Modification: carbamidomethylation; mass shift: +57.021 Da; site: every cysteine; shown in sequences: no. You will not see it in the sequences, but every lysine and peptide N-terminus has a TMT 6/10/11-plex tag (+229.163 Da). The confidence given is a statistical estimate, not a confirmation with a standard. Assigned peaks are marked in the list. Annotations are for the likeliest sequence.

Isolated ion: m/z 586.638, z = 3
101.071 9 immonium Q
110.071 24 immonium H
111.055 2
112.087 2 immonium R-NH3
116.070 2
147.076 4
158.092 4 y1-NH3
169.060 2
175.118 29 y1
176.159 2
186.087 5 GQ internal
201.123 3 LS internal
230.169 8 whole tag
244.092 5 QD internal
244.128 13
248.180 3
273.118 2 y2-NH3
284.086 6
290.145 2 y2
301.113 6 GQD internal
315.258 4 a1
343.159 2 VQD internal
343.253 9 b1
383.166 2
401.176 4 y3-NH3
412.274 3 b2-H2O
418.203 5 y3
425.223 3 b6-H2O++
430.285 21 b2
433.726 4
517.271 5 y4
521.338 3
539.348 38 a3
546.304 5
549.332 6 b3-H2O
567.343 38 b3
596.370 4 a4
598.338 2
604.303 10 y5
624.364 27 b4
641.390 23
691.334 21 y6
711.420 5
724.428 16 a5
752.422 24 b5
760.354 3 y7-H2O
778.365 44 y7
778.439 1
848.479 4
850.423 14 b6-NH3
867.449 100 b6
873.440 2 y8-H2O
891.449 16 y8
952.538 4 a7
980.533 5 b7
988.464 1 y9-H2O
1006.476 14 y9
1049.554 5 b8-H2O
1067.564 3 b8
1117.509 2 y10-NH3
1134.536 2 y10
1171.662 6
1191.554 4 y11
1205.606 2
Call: ISHGQDLSSSVQDR (0.99)
Intensity explained: 86%
Bonds covered: 13 of 13
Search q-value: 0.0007
Protein's organism: Nematostella vectensis
Precursor neutral mass: 1756.892 Da
Specificity: one end was not made by the enzyme

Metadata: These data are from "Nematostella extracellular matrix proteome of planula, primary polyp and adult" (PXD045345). Sample species: Nematostella vectensis. Conditions of this sample: material: decellularized mesoglea (extracellular matrix). The peptides come from proteins digested with trypsin. Mass spectrometer: Q Exactive.